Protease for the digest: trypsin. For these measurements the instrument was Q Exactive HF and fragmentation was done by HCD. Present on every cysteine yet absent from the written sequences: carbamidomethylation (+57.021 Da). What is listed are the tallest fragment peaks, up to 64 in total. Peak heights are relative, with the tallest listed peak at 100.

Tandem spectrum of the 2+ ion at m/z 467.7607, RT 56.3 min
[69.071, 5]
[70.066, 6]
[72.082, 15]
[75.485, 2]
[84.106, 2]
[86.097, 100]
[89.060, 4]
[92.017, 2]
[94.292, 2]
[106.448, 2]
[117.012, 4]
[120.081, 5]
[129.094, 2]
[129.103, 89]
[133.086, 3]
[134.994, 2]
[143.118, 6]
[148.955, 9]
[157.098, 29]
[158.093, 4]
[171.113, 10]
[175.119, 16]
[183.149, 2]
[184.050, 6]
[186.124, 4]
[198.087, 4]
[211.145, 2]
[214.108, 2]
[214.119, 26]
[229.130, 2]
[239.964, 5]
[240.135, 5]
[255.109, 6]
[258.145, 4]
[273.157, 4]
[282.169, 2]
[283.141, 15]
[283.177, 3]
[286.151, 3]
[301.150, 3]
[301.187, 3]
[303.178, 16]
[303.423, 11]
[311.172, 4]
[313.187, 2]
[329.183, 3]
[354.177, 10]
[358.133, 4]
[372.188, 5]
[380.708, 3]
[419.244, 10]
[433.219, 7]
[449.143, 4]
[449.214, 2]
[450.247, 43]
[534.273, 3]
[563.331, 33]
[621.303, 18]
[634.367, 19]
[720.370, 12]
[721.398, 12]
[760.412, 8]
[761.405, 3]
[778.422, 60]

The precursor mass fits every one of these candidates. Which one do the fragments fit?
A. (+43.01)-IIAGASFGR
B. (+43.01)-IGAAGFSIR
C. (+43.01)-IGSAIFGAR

C
Count the b and y ions that match: 4 for A, 6 for B and 12 for C.

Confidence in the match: 0.90
Identified fragments: 86.097 is immonium L/I; 120.081 is immonium F; 129.103 is a1; 157.098 is b1; 158.093 is y1-NH3; 175.119 is y1; 186.124 is a2; 214.119 is b2; 229.130 is y2-NH3; 273.157 is a3; 282.169 is y5(2+); 283.141 is b3-H2O; 286.151 is y3-NH3; 301.150 is b3; 303.178 is y3; 329.183 is int(GSAI); 354.177 is b4-H2O; 372.188 is b4; 380.708 is y8-H2O(2+); 433.219 is y4-NH3; 450.247 is y4; 563.331 is y5; 634.367 is y6; 721.398 is y7; 778.422 is y8